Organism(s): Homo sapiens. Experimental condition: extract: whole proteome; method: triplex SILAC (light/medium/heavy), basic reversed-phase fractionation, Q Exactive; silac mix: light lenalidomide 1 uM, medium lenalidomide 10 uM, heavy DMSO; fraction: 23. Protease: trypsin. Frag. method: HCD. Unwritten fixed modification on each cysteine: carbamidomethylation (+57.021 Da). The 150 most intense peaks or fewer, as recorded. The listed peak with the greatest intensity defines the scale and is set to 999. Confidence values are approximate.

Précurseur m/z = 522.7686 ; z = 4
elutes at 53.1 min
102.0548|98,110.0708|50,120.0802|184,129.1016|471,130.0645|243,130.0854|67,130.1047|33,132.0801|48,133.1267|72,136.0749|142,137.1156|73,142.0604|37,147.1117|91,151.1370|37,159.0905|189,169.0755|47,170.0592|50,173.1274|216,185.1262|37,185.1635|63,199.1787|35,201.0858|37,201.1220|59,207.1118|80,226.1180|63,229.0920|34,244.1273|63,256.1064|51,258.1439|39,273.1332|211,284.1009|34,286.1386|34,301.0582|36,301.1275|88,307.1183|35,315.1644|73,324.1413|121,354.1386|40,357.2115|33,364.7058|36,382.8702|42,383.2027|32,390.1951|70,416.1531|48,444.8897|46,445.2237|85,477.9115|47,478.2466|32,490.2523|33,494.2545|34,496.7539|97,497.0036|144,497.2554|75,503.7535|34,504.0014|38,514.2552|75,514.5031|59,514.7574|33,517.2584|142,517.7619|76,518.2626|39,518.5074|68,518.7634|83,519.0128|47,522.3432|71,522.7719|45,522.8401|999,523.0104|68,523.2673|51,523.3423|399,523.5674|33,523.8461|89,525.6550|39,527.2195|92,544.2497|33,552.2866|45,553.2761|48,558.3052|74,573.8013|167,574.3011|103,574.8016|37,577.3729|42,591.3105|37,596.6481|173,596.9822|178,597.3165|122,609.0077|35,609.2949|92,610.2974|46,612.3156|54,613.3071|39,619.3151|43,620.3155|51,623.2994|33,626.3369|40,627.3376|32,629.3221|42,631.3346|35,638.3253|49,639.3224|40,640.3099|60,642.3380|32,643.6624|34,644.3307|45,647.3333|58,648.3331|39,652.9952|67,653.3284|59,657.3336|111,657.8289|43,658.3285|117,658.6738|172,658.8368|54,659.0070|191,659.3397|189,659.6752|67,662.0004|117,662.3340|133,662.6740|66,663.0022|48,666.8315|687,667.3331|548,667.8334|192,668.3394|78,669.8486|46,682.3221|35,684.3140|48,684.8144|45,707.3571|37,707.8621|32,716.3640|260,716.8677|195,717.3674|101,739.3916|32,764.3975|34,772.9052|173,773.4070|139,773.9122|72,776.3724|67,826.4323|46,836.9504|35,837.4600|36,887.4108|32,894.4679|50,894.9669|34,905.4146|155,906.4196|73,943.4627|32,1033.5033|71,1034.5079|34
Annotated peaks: 147.1117 (y1 +K), 390.1951 (y3 +NE), 647.3333 (y5 +EK), 776.3724 (y6 +E), 905.4146 (y7 +E), 1033.5033 (y8 +K), 517.2584 (y8^2), 573.8013 (y9^2 +I), 382.8702 (y9^3), 638.3253 (y10^2 +E), 666.8315 (y11^2 +G), 444.8897 (y11^3), 716.3640 (y12^2 +V), 477.9115 (y12^3), 772.9052 (y13^2 +L), 836.9504 (y14^2 +K), 558.3052 (y14^3), 894.4679 (y15^2 +D), 596.6481 (y15^3), 658.6738 (y16^3 +W), 494.2545 (y16^4), 301.1275 (b2 +NW), 416.1531 (b3 +D), 544.2497 (b4 +K), 657.3336 (b5 +L), 129.1016 (y1-H2O), 130.0854 (y1-NH3), 258.1439 (y2-H2O), 629.3221 (y5-H2O), 315.1644 (y5-H2O^2), 887.4108 (y7-H2O), 707.3571 (y12-H2O^2), 764.3975 (y13-NH3^2), 284.1009 (b2-NH3), 527.2195 (b4-NH3), 640.3099 (b5-NH3), 273.1332 (a2), 518.5074 (prec-NH3^4), 244.1273 (int(DK)), 286.1386 (int(VGE)), 357.2115 (int(DKL)), 102.0548 (imm E), 159.0905 (imm W), 130.1047 (y1-H2O isotope), 383.2027 (y9^3 isotope), 478.2466 (y12^3 isotope), 517.7619 (y8^2 isotope), 518.2626 (y8^2 2nd isotope), 518.7634 (prec-NH3^4 isotope), 519.0128 (prec-NH3^4 2nd isotope), 574.3011 (y9^2 isotope), 574.8016 (y9^2 2nd isotope), 596.9822 (y15^3 isotope), 597.3165 (y15^3 2nd isotope), 648.3331 (y5 isotope), 659.0070 (y16^3 isotope), 659.3397 (y16^3 2nd isotope), 659.6752 (y16^3 3rd isotope), 667.3331 (y11^2 isotope), 667.8334 (y11^2 2nd isotope), 668.3394 (y11^2 3rd isotope), 707.8621 (y12-H2O^2 isotope), 716.8677 (y12^2 isotope), 717.3674 (y12^2 2nd isotope), 773.4070 (y13^2 isotope), 773.9122 (y13^2 2nd isotope), 894.9669 (y15^2 isotope), 906.4196 (y7 isotope), 1034.5079 (y8 isotope)
Sequences that fit:
#1 NWDKLVGEIKEEEKNEK [99%]
Calculated mass: 2087.0535 Da; Precursor error: -3.9 ppm; Explained intensity: 54%; Organism: Homo sapiens